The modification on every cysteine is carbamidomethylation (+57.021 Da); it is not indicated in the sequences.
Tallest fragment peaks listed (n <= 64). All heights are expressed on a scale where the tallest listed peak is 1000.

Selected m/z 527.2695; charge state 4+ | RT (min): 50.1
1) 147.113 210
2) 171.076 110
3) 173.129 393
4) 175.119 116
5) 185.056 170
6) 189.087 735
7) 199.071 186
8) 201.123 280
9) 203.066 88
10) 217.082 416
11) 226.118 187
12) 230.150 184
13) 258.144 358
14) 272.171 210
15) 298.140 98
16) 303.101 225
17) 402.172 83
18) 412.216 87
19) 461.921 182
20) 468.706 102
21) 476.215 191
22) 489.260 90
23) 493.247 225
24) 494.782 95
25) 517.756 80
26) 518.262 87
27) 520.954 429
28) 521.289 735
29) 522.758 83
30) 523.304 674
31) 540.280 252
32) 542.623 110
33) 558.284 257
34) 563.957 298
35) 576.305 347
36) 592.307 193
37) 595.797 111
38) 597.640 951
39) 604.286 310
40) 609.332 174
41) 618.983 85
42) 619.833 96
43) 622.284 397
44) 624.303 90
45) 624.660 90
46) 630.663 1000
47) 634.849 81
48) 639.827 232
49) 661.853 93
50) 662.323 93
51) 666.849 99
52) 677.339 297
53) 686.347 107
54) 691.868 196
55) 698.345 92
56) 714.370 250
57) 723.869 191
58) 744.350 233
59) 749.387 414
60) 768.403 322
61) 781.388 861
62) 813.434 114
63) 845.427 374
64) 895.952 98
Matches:
1) DTVTKDNGIRPSSLEQM(+15.99)AK [99%]
Modified residues: oxidation on M17; Molecular formula: C86H148N26O33S; Theoretical neutral mass: 2105.0423 Da; Intensity explained: 54%; Bond coverage: 10 of 18; Protein's organism: Homo sapiens; Precursor neutral mass: 2105.049 Da
Labelled peaks: 147.113 = y1 | 493.247 = y4 | 622.284 = y5 | 666.849 = y12²⁺ | 723.869 = y13²⁺ | 781.388 = y14²⁺ | 845.427 = y15²⁺ | 563.957 = y15³⁺ | 895.952 = y16²⁺ | 597.640 = y16³⁺ | 630.663 = y17³⁺ | 217.082 = b2 | 686.347 = b13²⁺ | 201.123 = y2-NH3 | 476.215 = y4-NH3 | 558.284 = y5-CH4SO | 604.286 = y5-H2O | 634.849 = y12-CH4SO²⁺ | 691.868 = y13-CH4SO²⁺ | 749.387 = y14-CH4SO²⁺ | 813.434 = y15-CH4SO²⁺ | 199.071 = b2-H2O | 298.140 = b3-H2O | 677.339 = b13-H2O²⁺ | 189.087 = a2 | 522.758 = precursor-H2O⁴⁺ | 230.150 = internal TK

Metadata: The biological source of the sample is Homo sapiens. Sample details: strain: HEK293T; material: cells. The proteins were cleaved with trypsin. The data were collected using HCD fragmentation.